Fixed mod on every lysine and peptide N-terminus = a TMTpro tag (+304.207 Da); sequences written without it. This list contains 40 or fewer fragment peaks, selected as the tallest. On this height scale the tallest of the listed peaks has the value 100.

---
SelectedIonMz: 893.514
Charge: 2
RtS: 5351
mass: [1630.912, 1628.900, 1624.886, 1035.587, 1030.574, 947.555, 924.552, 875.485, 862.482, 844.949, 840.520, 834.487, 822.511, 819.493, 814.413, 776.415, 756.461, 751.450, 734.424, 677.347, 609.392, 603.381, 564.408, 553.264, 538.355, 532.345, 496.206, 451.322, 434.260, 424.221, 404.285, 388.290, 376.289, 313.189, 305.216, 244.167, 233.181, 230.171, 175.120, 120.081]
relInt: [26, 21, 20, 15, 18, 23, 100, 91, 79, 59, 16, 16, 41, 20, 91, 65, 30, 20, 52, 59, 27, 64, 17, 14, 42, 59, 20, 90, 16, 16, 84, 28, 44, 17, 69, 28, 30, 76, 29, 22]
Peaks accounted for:
y1 +K	451.322
y2 +S	538.355
y3 +A	609.392
y4 +F	756.461
y6 +PA	924.552
b1 +V	404.285
b2 +Q	532.345
b3 +A	603.381
b4 +M	734.424
b5 +Q	862.482
b7 +PA	1030.574
y7-17	1035.587
a1	376.289
a5	834.487
imm(F)	120.081
whole tag	305.216
Sequences that fit:
- VQAMQPAFASK (confidence 99%)
Modifications: only the fixed ones; Elemental formula: C68[13C]14H134N16[15N]4O21S; Cleavages seen: 9 of 10; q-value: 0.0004; Protein's organism: Mus musculus

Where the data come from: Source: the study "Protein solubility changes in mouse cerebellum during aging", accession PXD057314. The analysed material came from Mus musculus. Sample conditions: run type: fraction series; material: cerebellum; fraction: 20. Cleaved with trypsin. Acquired on Orbitrap Exploris 480 with HCD.